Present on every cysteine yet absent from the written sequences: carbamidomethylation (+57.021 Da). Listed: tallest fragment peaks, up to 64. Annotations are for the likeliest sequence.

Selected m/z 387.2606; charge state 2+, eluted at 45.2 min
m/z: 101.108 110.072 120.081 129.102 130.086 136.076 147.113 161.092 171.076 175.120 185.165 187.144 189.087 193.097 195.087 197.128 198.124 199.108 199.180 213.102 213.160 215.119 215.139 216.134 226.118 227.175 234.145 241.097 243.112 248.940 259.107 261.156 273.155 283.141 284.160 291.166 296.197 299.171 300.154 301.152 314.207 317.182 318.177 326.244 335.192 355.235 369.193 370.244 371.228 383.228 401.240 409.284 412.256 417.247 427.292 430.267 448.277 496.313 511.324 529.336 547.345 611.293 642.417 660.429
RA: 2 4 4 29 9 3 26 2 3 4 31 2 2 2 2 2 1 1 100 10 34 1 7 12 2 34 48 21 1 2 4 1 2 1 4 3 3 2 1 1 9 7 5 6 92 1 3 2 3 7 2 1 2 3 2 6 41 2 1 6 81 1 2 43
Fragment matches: {"y1 +K": 147.113, "y2 +S": 234.145, "y3 +T": 335.192, "y4 +I": 448.277, "y5 +V": 547.345, "y6 +L": 660.429, "b2 +IL": 227.175, "b3 +V": 326.244, "y1-H2O": 129.102, "y1-NH3": 130.086, "y2-H2O": 216.134, "y3-H2O": 317.182, "y4-H2O": 430.267, "y5-H2O": 529.336, "y6-H2O": 642.417, "a2": 199.180, "int. TS-CO": 161.092, "int. TS-H2O": 171.076, "int. LV-CO": 185.165, "int. IT-CO": 187.144, "int. TS": 189.087, "int. IT-H2O": 197.128, "int. LV": 213.160, "int. IT": 215.139, "int. VIT-H2O": 296.197, "int. VIT": 314.207, "int. VITS": 401.240, "int. LVIT": 427.292, "immonium K": 101.108}
What it could be:
  ILVITSK 0.99
Modified residues: none; Formula: C36H68N8O10; Calculated mass: 772.5058 Da; Mass error: +1.0 ppm; Share of listed intensity explained: 85%; Backbone bonds with an ion: 6 of 6; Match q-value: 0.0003; Source protein: DnaJ homolog subfamily A member 4 (DNAJA4, Q8WW22); Position in protein: 285-291; Taxon: Homo sapiens; Observed mass: 772.507 Da; Stretches of unproven order: none

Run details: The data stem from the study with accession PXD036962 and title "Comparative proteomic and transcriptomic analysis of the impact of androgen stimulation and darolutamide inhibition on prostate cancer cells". Sampled organism(s): Homo sapiens. The sample: strain: VCaP; material: prostate cancer cell line. Digestion protease: trypsin. The spectra come from Q Exactive Plus, and fragmentation was by HCD.